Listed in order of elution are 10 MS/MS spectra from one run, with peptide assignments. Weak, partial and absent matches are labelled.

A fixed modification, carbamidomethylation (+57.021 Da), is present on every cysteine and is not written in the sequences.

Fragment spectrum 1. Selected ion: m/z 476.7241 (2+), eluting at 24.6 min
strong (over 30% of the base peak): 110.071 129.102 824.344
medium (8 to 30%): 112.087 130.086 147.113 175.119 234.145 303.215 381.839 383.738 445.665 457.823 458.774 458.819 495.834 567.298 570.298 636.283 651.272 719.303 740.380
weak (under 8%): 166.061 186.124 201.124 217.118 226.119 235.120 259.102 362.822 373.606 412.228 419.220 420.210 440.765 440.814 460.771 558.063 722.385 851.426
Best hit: KGMSEGESK - almost certain
Fragment ions: 129.10 y1-H2O; 130.09 y1-NH3; 147.11 y1; 186.12 b2; 217.12 y2-NH3; 234.15 y2; 420.21 y4; 636.28 y6; 719.30 b7; 824.34 y8

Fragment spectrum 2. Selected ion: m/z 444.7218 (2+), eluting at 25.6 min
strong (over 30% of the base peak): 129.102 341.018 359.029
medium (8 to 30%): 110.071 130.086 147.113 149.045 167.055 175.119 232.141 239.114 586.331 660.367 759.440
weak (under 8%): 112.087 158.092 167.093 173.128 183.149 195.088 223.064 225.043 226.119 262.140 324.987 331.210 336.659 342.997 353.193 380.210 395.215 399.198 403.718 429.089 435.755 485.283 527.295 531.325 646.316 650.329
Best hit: THTM(+15.99)VQR - more likely than not
Fragment ions: 110.07 imm(H); 112.09 imm(R-NH3); 158.09 y1-NH3; 175.12 y1; 239.11 b2; 485.28 y4-CH4SO; 586.33 y5-CH4SO; 650.33 y5

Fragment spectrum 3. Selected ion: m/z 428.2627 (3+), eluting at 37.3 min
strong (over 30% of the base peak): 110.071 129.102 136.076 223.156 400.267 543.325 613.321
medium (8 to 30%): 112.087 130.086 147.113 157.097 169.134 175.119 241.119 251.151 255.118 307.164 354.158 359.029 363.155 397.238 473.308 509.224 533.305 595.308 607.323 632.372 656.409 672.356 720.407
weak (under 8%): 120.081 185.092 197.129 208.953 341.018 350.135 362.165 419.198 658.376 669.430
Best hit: KIDKEPVVVQK - highly likely
Fragment ions: 129.10 y1-H2O; 130.09 y1-NH3; 147.11 y1; 473.31 y4; 669.43 y6

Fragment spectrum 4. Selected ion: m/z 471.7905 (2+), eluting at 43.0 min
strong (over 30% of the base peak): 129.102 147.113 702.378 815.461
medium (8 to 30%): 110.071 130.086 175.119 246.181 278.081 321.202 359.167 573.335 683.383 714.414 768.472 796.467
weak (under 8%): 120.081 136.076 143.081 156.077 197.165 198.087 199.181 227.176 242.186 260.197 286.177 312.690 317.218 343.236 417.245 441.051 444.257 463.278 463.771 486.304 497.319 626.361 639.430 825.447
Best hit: RLGVAEGLK - almost certain
Fragment ions: 129.10 y1-H2O; 130.09 y1-NH3; 147.11 y1; 242.19 y2-H2O; 260.20 y2; 317.22 y3; 463.28 p-NH3 2+; 497.32 b5; 626.36 b6; 683.38 b7; 768.47 a8; 796.47 b8

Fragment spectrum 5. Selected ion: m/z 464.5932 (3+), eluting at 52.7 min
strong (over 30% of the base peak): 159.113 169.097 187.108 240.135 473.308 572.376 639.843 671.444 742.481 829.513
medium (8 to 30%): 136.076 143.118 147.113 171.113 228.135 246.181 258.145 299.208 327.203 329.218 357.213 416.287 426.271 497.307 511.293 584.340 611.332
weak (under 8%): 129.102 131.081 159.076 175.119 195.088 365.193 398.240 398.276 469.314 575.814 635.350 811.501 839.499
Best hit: LGAEEVSIVYRR - highly likely
Fragment ions: 136.08 imm(Y); 143.12 a2; 171.11 b2; 175.12 y1; 511.29 y8 2+; 575.81 y9 2+; 611.33 y10 2+; 639.84 y11 2+
Likely interfering peptide: VSAVVGGLVK (2+), giving 147.11 y1; 187.11 b2; 246.18 y2; 258.15 b3; 357.21 b4; 416.29 y4; 473.31 y5; 572.38 y6; 671.44 y7; 742.48 y8; 829.51 y9

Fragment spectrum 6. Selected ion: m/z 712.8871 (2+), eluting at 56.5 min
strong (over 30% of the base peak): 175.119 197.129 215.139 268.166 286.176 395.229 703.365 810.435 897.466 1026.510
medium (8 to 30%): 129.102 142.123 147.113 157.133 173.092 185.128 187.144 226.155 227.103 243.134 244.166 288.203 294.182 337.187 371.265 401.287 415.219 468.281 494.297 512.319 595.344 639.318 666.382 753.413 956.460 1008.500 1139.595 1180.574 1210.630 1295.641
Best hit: LTALESGSATVTFK - almost certain
Fragment ions: 129.10 y1-H2O; 147.11 y1; 157.13 internal-AL-CO; 173.09 internal-TA; 185.13 internal-AL; 187.14 a2; 197.13 b2-H2O; 215.14 b2; 243.13 internal-LE; 268.17 b3-H2O; 286.18 b3; 294.18 y2; 395.23 y3; 415.22 internal-TALE; 494.30 y4; 595.34 y5; 666.38 y6; 753.41 y7; 810.44 y8; 897.47 y9; 1008.50 y10-H2O; 1026.51 y10; 1139.60 y11; 1210.63 y12

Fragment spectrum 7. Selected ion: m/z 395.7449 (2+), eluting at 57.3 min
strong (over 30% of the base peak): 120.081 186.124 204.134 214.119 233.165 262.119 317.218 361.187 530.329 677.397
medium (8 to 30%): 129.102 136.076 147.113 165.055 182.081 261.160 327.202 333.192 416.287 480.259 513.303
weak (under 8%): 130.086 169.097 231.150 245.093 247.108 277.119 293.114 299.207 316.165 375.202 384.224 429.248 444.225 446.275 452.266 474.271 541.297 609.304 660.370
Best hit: IFNVLGK - almost certain
Fragment ions: 120.08 imm(F); 129.10 y1-H2O; 130.09 y1-NH3; 147.11 y1; 186.12 y2-H2O; 204.13 y2; 214.12 internal-NV; 233.17 a2; 261.16 b2; 262.12 internal-FN; 299.21 y3-H2O; 317.22 y3; 327.20 internal-NVL; 361.19 internal-FNV; 375.20 b3; 384.22 internal-NVLG; 416.29 y4; 446.28 a4; 474.27 b4; 513.30 y5-NH3; 530.33 y5; 660.37 y6-NH3; 677.40 y6

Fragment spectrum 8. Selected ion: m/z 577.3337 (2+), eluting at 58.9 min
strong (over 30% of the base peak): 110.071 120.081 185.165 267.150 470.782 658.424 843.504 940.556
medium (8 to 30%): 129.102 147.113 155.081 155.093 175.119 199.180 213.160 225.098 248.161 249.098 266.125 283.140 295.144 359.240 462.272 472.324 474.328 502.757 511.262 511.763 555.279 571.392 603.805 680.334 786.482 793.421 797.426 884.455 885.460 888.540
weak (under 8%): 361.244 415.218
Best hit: HQSVLDILTK - almost certain
Fragment ions: 110.07 imm(H); 129.10 y1-H2O; 147.11 y1; 248.16 y2; 249.10 b2-NH3; 266.13 b2; 361.24 y3; 415.22 internal-SVLD; 474.33 y4; 680.33 b6; 793.42 b7; 888.54 y8

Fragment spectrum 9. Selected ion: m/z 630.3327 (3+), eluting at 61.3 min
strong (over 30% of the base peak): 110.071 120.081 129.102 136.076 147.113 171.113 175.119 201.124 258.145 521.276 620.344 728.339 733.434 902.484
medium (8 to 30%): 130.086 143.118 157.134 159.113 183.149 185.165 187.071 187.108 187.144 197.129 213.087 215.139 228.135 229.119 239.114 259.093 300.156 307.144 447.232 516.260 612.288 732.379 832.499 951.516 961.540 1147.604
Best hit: REVMPDPIYNDLVVTK - highly likely
Fragment ions: 129.10 y1-H2O; 130.09 y1-NH3; 136.08 imm(Y); 147.11 y1; 215.14 y4-NH3 2+; 516.26 b4; 728.34 b6; 951.52 y8
Likely interfering peptide: LGEEVLVTLCK (2+), giving 171.11 b2; 300.16 b3; 307.14 y2; 521.28 y4; 620.34 y5; 832.50 y7; 961.54 y8; 1147.60 y10

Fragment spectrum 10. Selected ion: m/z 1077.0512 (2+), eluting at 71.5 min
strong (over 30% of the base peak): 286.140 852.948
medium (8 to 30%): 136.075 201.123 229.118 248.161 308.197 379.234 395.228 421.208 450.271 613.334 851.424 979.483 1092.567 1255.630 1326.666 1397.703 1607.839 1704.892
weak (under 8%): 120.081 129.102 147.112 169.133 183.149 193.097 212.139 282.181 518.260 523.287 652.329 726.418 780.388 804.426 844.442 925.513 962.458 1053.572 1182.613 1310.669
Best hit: VEGYPPIAAYLQAQEQFTK - almost certain
Fragment ions: 120.08 imm(F); 129.10 y1-H2O; 136.08 imm(Y); 147.11 y1; 201.12 a2; 229.12 b2; 248.16 y2; 282.18 internal-PIA; 286.14 b3; 308.20 internal-PPI; 379.23 internal-PPIA; 395.23 y3; 450.27 internal-PPIAA; 523.29 y4; 613.33 internal-PPIAAY; 652.33 y5; 780.39 y6; 804.43 y14 2+; 844.44 y15-NH3 2+; 851.42 y7; 852.95 y15 2+; 962.46 y8-NH3; 979.48 y8; 1092.57 y9; 1255.63 y10; 1326.67 y11; 1397.70 y12; 1607.84 y14; 1704.89 y15

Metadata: The digestion used trypsin. Note that the data were acquired on Orbitrap Exploris 480 with HCD fragmentation.